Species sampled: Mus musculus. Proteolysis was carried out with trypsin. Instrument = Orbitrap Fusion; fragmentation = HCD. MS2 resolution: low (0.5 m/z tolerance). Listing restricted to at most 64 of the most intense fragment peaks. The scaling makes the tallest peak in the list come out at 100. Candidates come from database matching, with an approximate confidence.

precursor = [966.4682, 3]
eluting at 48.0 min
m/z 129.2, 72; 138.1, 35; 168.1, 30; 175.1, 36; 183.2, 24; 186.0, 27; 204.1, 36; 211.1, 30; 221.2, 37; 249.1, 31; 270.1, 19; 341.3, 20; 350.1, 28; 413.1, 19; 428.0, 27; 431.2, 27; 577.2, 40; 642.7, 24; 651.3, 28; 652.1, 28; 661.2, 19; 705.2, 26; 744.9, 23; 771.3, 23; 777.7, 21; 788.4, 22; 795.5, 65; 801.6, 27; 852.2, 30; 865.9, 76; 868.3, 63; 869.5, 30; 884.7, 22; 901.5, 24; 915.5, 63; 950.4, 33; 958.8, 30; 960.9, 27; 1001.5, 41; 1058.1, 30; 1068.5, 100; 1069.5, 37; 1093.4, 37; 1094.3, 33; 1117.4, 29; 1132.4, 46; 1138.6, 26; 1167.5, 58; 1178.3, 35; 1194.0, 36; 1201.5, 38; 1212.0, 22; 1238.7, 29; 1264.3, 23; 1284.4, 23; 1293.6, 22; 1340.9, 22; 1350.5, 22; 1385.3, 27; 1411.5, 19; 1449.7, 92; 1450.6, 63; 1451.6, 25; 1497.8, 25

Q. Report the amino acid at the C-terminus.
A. Arginine, symbol R.

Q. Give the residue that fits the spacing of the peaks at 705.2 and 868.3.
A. Gap of 163.1 observed, consistent with residue mass 163.1 for tyrosine (Y).

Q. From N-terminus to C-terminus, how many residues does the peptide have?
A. It contains 26 residues.

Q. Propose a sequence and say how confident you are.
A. KALDYVQDHSSGVSNEVSIYQSSIDR
Certainty: near certain, 99%

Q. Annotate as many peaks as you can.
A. y1+ = 175.1, y5+ = 577.2, b12++ = 651.3, y6+ = 705.2, b15++ = 801.6, b16++ = 865.9, y7+ = 868.3, y7+ isotope = 869.5, b17++ = 915.5, b18++ = 958.8, y9+ = 1068.5, y9+ isotope = 1069.5, y10+ = 1167.5, y23++ = 1293.6, y25++ = 1385.3, y13+ = 1497.8